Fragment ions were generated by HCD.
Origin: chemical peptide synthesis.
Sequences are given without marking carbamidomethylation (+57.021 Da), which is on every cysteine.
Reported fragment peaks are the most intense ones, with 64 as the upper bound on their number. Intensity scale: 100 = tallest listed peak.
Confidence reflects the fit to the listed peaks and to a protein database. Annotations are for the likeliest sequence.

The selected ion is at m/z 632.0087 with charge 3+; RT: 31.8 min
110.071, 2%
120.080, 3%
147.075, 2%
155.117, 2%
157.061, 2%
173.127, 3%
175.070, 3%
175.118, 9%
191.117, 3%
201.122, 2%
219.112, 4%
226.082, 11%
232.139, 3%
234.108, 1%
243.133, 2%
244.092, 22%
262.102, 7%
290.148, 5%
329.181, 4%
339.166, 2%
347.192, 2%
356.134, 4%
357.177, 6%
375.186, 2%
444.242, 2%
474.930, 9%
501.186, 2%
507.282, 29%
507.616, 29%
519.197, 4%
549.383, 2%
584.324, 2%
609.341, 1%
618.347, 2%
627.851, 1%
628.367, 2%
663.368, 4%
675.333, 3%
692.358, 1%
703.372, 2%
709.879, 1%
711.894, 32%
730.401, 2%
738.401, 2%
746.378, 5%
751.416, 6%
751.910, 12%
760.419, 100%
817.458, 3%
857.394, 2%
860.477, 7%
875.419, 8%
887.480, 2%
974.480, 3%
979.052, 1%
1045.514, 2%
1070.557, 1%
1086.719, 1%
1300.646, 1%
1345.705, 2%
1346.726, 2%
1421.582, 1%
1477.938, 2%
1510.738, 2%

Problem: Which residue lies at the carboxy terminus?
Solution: Arginine, symbol R.

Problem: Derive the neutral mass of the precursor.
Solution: Mass (neutral) 1893.004 Da, computed as (m/z − 1.00728) × 3.

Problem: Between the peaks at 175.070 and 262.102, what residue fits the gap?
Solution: The gap is 87.032, which matches serine (S), residue mass 87.032.

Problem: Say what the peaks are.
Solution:
110.07,imm(H)
147.08,a2
157.06,b2-H2O
173.13,internal-SL-CO
175.07,b2
175.12,y1
201.12,internal-SL
234.11,a3
244.09,b3-H2O
262.10,b3
347.19,a4
357.18,b4-H2O
375.19,b4
584.32,y10++
609.34,y5
627.85,y11++
663.37,y12++
703.37,y13-NH3++
711.89,y13++
751.42,y14-H2O++
751.91,y14-NH3++
760.42,y14++
860.48,y16++

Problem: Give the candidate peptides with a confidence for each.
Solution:
#1 SSSLPPASTSTLRPSLHR [0.99]